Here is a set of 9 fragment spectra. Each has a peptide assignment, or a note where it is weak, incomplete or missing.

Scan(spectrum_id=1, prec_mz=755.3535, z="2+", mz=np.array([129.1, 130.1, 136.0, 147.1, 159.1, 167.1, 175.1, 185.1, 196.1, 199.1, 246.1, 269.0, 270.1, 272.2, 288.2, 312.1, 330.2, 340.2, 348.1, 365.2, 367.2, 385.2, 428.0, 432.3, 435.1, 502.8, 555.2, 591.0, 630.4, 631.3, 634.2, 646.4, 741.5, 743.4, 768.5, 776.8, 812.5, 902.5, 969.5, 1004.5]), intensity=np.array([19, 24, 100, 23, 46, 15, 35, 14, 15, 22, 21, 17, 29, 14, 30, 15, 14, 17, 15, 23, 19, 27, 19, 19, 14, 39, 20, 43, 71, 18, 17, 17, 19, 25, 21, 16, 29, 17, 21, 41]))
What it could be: {"QGTSS[Phospho]PELPTWVK": 0.75, "QGTS[Phospho]SPELPTWVK": 0.20}
The fragments leave the site open.
What each peak is (first sequence): y1-H2O 129.1, y1-NH3 130.1, y1 147.1, immonium W 159.1, y2 246.1, b3-H2O 269.0, b3-NH3 270.1, y3 432.3, y5 630.4, y5 13C 631.3, y6 743.4, y8 969.5

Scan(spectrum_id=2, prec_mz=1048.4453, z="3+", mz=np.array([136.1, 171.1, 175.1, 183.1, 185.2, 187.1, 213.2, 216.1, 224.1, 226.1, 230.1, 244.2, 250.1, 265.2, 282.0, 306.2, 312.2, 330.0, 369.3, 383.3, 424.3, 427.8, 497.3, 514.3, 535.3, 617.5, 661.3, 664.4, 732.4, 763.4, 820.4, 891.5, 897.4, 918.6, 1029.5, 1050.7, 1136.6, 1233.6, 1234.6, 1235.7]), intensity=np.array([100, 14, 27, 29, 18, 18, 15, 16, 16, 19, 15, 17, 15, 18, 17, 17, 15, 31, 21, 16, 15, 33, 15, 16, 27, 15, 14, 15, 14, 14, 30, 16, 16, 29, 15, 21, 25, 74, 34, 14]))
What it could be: no peptide assigned

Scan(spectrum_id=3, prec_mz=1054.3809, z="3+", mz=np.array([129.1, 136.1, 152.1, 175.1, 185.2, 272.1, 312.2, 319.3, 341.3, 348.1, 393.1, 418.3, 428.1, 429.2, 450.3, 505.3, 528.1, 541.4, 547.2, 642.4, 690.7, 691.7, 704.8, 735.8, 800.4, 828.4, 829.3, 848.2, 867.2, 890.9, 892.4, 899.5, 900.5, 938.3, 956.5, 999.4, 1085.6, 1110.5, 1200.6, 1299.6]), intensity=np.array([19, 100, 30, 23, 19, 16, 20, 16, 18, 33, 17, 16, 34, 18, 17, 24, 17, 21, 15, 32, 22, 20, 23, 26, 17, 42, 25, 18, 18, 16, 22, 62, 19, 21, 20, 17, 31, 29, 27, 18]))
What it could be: no reliable match

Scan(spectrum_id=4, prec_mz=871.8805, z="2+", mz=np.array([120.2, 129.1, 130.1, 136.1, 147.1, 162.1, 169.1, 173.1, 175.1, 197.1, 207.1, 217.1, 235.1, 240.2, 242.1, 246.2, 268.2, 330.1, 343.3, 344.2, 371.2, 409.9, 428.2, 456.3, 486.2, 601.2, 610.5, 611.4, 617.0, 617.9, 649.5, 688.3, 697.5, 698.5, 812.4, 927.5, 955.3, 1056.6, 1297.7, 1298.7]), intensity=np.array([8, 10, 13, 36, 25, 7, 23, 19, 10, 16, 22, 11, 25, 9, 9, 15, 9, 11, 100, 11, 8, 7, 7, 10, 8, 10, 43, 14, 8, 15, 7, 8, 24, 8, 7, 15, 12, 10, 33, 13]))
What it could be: {"FSIGS[Phospho]DEDDSPGLPVK": 0.95, "FS[Phospho]IGSDEDDSPGLPVK": 0.05}
The fragments leave the site open.
Chemical formula: C72H112N17O31P
What each peak is (first sequence): y1-H2O 129.1, y1-NH3 130.1, y1 147.1, a2 207.1, b2-H2O 217.1, b2 235.1, y2 246.2, b3-H2O 330.1, y3 343.3, y4 456.3, y6 610.5, y6 13C 611.4, y13-H3PO4(2+) 649.5, y7 697.5, y8 812.4, y9 927.5, y10 1056.6, y13-H3PO4 1297.7, y13-H3PO4 13C 1298.7

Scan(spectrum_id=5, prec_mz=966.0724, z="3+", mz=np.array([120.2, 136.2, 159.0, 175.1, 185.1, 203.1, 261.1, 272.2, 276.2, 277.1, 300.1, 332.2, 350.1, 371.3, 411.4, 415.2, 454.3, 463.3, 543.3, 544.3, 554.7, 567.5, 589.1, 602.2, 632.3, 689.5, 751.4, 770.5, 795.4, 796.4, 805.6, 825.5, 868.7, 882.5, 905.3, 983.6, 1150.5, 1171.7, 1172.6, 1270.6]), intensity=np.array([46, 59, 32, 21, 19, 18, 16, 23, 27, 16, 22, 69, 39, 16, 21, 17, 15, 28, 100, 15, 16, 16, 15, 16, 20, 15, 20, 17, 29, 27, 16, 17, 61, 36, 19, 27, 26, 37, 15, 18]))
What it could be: not identified

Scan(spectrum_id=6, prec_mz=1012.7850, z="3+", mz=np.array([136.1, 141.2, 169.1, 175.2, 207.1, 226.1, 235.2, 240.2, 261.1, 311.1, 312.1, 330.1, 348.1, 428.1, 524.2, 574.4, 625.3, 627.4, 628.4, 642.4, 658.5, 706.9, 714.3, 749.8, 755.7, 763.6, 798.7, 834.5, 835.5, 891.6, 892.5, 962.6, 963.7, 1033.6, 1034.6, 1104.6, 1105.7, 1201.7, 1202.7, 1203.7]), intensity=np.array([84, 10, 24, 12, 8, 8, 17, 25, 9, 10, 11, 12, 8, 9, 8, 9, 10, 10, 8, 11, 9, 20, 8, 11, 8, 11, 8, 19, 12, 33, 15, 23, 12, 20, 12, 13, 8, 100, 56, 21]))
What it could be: {"YAAS[Phospho]DS[Phospho]EPERDELLVPAAAGPYATVQR": 0.99}
Chemical formula: C125H196N34O50P2
What each peak is: immonium Y 136.1, y1 175.2, a2 207.1, b2 235.2, y5 574.4, b12-H3PO4(2+) 706.9, b13-H3PO4(2+) 763.6, y7 834.5, y7 13C 835.5, y8 891.6, y8 13C 892.5, y9 962.6, y9 13C 963.7, y10 1033.6, y10 13C 1034.6, y11 1104.6, y11 13C 1105.7, y12 1201.7, y12 13C 1202.7

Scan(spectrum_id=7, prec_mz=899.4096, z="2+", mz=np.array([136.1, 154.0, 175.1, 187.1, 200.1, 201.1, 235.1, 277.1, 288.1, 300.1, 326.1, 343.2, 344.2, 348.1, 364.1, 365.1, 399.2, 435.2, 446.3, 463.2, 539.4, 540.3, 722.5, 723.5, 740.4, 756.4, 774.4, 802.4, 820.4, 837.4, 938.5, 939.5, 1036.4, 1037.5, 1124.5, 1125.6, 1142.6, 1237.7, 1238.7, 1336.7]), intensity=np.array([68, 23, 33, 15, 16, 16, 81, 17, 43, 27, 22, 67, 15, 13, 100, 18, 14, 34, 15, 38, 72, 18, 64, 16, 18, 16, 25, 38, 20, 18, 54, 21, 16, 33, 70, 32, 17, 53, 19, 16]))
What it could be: {"SM[Oxidation]EVLSVTDGGS[Phospho]PVPAR": 0.99}
Chemical formula: C71H121N20O30PS
What each peak is: y1 175.1, b2 235.1, y3-NH3 326.1, y3 343.2, b3 364.1, b3 13C 365.1, a4 435.2, b4 463.2, y5 539.4, y5 13C 540.3, y8-H3PO4 722.5, y8-H3PO4 13C 723.5, y8 820.4, y9-H3PO4 837.4, y10-H3PO4 938.5, y10-H3PO4 13C 939.5, y10 1036.4, y11-H3PO4 1037.5, y12-H3PO4 1124.5, y12-H3PO4 13C 1125.6, y13-H3PO4 1237.7, y13-H3PO4 13C 1238.7, y14-H3PO4 1336.7

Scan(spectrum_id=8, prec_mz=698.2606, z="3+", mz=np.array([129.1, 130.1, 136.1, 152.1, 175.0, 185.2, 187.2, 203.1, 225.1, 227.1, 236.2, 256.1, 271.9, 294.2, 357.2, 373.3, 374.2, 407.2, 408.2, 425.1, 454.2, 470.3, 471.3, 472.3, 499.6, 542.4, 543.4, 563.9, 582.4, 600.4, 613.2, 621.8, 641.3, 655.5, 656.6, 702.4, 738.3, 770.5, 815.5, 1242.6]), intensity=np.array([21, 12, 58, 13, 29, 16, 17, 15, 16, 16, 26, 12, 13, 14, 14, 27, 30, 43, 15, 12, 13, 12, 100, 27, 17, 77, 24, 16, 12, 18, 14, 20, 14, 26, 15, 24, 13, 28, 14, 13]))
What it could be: {"HSS[Phospho]LPT[Phospho]ES[Phospho]DEDIAPAQR": 0.90, "HS[Phospho]SLPT[Phospho]ES[Phospho]DEDIAPAQR": 0.10}
The fragments leave the site open.
Chemical formula: C76H124N23O40P3
What each peak is (first sequence): y2(2+) 152.1, y1 175.0, b2 225.1, y4(2+) 236.2, y5(2+) 271.9, b3-H3PO4 294.2, y3-NH3 357.2, y3 374.2, b4-H3PO4 407.2, b4-H3PO4 13C 408.2, y4-NH3 454.2, y4 471.3, y4 13C 472.3, y5 542.4, y5 13C 543.4, y10-H2O(2+) 582.4, b10-H3PO4(2+) 613.2, y6 655.5, y6 13C 656.6, y7 770.5

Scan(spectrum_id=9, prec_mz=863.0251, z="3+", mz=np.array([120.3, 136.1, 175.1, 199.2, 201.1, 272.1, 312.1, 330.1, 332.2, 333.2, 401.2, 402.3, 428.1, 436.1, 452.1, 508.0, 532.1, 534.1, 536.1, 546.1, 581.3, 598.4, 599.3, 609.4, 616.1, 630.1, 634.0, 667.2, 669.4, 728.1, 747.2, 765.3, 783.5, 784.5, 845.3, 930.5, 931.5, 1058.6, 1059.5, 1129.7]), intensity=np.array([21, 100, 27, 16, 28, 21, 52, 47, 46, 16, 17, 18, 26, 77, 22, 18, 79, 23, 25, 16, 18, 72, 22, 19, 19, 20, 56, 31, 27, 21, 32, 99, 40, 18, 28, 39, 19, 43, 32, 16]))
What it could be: unknown

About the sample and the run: The sample analysed here came from Mus musculus. Measurements were performed with Orbitrap Fusion Lumos as the instrument. Fragment m/z values are accurate only to about 0.5.